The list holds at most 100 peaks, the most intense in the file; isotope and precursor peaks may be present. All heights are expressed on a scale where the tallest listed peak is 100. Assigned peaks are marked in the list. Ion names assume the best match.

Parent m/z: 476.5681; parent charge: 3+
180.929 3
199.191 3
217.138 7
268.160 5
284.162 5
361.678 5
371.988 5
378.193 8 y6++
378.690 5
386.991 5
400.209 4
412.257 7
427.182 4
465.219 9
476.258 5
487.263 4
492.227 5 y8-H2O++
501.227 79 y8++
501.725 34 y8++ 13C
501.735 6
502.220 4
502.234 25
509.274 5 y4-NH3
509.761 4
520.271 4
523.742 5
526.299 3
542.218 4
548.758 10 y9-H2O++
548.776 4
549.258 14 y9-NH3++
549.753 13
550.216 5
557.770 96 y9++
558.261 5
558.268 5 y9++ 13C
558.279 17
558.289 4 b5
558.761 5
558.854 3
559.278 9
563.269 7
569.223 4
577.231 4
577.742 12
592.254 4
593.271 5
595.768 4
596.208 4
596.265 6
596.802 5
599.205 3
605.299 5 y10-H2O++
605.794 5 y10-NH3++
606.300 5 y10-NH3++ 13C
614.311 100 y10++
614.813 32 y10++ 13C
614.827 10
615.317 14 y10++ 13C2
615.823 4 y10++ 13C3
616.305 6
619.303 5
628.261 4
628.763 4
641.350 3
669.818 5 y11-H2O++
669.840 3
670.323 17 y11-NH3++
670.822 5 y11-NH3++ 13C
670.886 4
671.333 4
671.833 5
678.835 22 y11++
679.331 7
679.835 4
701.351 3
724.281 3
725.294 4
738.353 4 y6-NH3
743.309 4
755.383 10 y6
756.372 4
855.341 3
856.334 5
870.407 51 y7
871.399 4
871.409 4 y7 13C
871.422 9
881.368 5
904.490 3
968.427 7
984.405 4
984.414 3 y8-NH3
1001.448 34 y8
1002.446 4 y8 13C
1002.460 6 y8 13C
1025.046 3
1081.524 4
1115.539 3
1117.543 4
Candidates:
  AEILMDNDNHKK: 0.99
Chemical formula: C59H98N18O21S; Precursor mass error: -3.5 ppm; Explained intensity: 61%; Bond coverage: 6 of 11; From protein: Tetratricopeptide repeat protein (NEF87_004616, A0ABY6I0I9); Organism: Candidatus Lokiarchaeum

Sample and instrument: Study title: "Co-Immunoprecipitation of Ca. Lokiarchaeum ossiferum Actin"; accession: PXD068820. The sample was obtained from Candidatus Lokiarchaeum ossiferum. Experimental condition: material: formaldehyde-crosslinked cell lysate; treatment: anti-Lokiactin antibody pull-down; extract: immunoprecipitation, on-bead digest. The proteins were cleaved with trypsin. The data come from timsTOF HT.